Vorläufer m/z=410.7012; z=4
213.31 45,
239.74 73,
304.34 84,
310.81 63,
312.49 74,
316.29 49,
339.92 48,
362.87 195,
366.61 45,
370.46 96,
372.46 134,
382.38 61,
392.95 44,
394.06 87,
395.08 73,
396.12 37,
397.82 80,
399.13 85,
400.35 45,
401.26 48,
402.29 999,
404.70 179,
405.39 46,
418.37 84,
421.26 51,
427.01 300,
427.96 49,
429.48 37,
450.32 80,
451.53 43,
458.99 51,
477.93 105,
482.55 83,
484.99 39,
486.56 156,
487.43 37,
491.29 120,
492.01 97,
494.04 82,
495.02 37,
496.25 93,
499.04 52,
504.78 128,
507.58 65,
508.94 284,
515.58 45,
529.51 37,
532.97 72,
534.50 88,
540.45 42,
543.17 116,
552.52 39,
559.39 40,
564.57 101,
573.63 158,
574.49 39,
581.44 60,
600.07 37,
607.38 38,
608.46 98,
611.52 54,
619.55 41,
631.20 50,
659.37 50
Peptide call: KNHDEYEIADHLR
Certainty: high, 99%
Runners-up: none
Formula: C70H106N22O24; Intensity explained: 16%; Bonds covered: 6 of 12; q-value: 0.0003; Measured neutral mass: 1638.776 Da; Residues whose order the peaks leave open: N2-D4, I8-D10, H11-R13
Peak labels: y_6^2 362.87; y_8^2 508.94; y_9^2 573.63; y_12^3 504.78; b_6^2 394.06; b_10^2 608.46

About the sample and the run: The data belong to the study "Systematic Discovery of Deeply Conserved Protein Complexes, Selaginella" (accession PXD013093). Sample from Selaginella moellendorffii. Sample conditions: run type: fraction series; material: green tissue; extract: native protein extract, size exclusion chromatography; fraction: SEC fraction 06. Protease: trypsin. Data were collected on Orbitrap Fusion Lumos. Expect fragment mass errors of up to 0.5 m/z.